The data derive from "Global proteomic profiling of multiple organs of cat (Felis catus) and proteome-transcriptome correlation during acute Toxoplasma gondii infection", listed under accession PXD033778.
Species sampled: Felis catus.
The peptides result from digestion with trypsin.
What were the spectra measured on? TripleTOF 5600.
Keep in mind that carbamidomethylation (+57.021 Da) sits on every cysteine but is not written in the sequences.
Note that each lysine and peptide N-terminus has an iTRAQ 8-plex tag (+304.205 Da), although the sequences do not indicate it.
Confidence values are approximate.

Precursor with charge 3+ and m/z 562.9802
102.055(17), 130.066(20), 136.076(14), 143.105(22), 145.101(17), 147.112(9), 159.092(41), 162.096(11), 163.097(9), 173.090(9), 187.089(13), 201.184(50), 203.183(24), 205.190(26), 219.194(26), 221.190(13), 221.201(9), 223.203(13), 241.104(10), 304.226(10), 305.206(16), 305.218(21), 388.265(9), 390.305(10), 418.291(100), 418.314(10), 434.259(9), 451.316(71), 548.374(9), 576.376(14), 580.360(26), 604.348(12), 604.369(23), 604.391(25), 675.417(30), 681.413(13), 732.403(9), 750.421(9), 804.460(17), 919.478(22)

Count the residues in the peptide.
9 residues.

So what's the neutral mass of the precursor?
Take the m/z, subtract 1.00728, multiply what remains by 3, and you get 1685.919 Da.

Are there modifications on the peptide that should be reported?
No modification to report.

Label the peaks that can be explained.
451.32: y1
580.36: y2
681.41: y3
418.29: b1
604.37: b2
675.42: b3
804.46: b4
919.48: b5
750.42: y4-H2O
390.31: a1
576.38: a2
102.06: Imm-E
159.09: Imm-W

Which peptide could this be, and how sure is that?
LWAEDSTEK (90%)